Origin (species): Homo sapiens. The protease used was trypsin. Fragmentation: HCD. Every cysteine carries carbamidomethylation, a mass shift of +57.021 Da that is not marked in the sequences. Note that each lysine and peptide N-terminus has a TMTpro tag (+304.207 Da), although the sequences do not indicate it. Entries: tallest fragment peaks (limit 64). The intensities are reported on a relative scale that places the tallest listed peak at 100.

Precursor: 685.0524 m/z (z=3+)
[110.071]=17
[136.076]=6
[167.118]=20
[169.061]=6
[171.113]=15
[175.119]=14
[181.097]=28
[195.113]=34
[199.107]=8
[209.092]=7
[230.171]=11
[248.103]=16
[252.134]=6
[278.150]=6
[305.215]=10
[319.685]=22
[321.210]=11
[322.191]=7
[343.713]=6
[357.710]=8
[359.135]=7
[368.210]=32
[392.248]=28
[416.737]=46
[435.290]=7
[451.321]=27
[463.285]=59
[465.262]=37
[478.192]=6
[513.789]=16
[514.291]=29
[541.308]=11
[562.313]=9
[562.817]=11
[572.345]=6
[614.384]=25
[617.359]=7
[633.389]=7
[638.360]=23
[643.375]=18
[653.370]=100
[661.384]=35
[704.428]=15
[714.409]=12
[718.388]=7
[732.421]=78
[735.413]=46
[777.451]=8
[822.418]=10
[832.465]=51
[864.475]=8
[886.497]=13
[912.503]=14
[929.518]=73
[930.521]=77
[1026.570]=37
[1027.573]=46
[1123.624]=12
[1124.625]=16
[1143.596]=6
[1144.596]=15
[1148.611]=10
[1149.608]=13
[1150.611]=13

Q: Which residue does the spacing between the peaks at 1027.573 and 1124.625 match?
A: Gap 97.052: proline (P), residue mass 97.053.

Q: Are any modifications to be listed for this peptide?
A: The answer is no.

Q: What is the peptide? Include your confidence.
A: SAPTAPTPPPPPPPATPR
Confidence: 99%

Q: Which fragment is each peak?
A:
167.118  int. PP-CO
171.113  int. PT-CO
175.119  y_1
181.097  int. PT-H2O
195.113  int. PP
199.107  int. PT
305.215  cleaved tag
319.685  y_6²⁺
368.210  y_7²⁺
392.248  b_1
416.737  y_8²⁺
435.290  a_2
463.285  b_2
465.262  y_9²⁺
513.789  y_10²⁺
541.308  y_5
562.313  y_11²⁺
562.817  y_11²⁺ M+1
633.389  a_4
638.360  y_6
643.375  b_4-H2O
661.384  b_4
704.428  a_5
714.409  b_5-H2O
718.388  y_7-NH3
732.421  b_5
735.413  y_7
832.465  y_8
912.503  b_7-H2O
929.518  y_9
930.521  b_7
1026.570  y_10
1027.573  b_8
1123.624  y_11
1124.625  b_9

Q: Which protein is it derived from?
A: Zinc finger MYM-type protein 3 (ZMYM3, Q14202), residues 811 to 828.

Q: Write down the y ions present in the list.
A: y1, y5, y6, y7, y8, y9, y10 and y11.

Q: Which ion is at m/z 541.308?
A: Identity of m/z 541.308: y_5 - the last 5 residues (PATPR), charge 1+.